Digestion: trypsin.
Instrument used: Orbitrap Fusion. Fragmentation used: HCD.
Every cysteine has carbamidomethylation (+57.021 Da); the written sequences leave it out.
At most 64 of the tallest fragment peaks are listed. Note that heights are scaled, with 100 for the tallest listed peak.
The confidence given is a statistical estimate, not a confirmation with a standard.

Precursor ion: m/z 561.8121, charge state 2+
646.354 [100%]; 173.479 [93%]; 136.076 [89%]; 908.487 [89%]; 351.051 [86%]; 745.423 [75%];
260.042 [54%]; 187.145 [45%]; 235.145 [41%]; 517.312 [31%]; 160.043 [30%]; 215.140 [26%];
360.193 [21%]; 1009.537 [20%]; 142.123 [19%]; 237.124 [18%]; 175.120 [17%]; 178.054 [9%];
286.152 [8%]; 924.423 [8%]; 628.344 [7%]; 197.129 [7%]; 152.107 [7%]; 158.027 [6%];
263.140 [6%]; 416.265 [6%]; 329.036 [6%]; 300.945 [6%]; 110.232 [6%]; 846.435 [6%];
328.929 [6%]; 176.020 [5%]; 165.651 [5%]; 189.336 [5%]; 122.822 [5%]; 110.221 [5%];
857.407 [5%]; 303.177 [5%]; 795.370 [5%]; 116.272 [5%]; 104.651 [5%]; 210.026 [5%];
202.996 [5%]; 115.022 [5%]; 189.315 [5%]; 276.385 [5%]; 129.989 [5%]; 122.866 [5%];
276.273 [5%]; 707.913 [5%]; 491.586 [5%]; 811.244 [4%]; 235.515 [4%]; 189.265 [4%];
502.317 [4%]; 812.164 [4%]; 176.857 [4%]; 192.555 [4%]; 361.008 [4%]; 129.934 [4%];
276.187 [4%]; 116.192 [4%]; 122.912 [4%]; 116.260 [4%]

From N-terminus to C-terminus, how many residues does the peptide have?
Length: 9 residues.

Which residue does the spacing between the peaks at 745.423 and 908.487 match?
The step is 163.064; tyrosine (Y) has residue mass 163.063 and matches it.

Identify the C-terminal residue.
Arginine [R].

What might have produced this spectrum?
LTYVETLQR (confidence 0.99)

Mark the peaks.
- 136.076: immonium Y
- 175.120: y(1)+
- 187.145: a(2)+
- 197.129: b(2)-H2O+
- 215.140: b(2)+
- 235.145: YV-CO internal
- 263.140: YV internal
- 286.152: y(2)-NH3+
- 303.177: y(2)+
- 360.193: b(3)-H2O+
- 416.265: y(3)+
- 517.312: y(4)+
- 628.344: y(5)-H2O+
- 646.354: y(5)+
- 745.423: y(6)+
- 908.487: y(7)+
- 1009.537: y(8)+

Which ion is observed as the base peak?
The ion y(5)+ gives the peak at m/z 646.354; it corresponds to the last 5 residues (ETLQR), charge 1+.

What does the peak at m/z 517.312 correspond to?
The peak at m/z 517.312 is y(4)+: the last 4 residues (TLQR), charge 1+.